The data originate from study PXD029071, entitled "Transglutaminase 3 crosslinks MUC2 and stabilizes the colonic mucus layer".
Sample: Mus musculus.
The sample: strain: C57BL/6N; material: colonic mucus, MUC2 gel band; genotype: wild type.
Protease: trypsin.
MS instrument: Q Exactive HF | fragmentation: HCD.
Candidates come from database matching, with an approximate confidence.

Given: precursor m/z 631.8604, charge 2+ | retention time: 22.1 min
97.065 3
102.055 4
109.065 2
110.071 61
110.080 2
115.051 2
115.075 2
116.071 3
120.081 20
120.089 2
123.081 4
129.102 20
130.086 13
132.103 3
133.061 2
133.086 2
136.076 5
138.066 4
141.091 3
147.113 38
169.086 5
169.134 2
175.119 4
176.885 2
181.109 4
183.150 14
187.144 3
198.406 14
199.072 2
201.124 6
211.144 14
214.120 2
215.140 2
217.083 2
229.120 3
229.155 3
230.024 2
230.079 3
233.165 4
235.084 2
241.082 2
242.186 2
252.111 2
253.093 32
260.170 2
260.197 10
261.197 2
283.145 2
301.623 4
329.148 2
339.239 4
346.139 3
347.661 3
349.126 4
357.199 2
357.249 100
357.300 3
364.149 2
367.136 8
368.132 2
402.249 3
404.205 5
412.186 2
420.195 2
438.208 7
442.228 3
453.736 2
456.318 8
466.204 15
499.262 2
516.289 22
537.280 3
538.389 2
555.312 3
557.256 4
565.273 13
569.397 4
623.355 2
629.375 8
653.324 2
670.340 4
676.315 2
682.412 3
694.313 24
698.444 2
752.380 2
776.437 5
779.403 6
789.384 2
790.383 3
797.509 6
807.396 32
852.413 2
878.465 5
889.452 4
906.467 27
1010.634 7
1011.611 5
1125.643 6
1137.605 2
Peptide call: HDNVVEIVPLK (confident, 99%)
PTMs: none; Bond coverage: 10 of 10; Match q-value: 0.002; From protein: Mucin-2 (Muc2, Q80Z19); Residues: 3838-3848; Protein's organism: Mus musculus; Specificity: one end was not made by the enzyme
Labelled peaks: 102.055 [immonium E]; 110.071 [immonium H]; 129.102 [y_1-H2O]; 130.086 [y_1-NH3]; 147.113 [y_1]; 183.150 [int PL-CO]; 201.124 [int VE-CO]; 211.144 [int PL]; 214.120 [int NV]; 229.120 [int VE]; 230.079 [int DN]; 235.084 [b_2-H2O]; 242.186 [y_2-H2O]; 253.093 [b_2]; 260.197 [y_2]; 329.148 [int DNV]; 339.239 [y_3-H2O]; 347.661 [b_6^2]; 349.126 [b_3-H2O]; 357.249 [y_3]; 367.136 [b_3]; 404.205 [b_7^2]; 438.208 [a_4]; 442.228 [int NVVE]; 453.736 [b_8^2]; 456.318 [y_4]; 466.204 [b_4]; 537.280 [a_5]; 565.273 [b_5]; 569.397 [y_5]; 694.313 [b_6]; 698.444 [y_6]; 779.403 [a_7]; 789.384 [b_7-H2O]; 790.383 [b_7-NH3]; 797.509 [y_7]; 807.396 [b_7]; 889.452 [b_8-NH3]; 906.467 [b_8]; 1010.634 [y_9]; 1125.643 [y_10]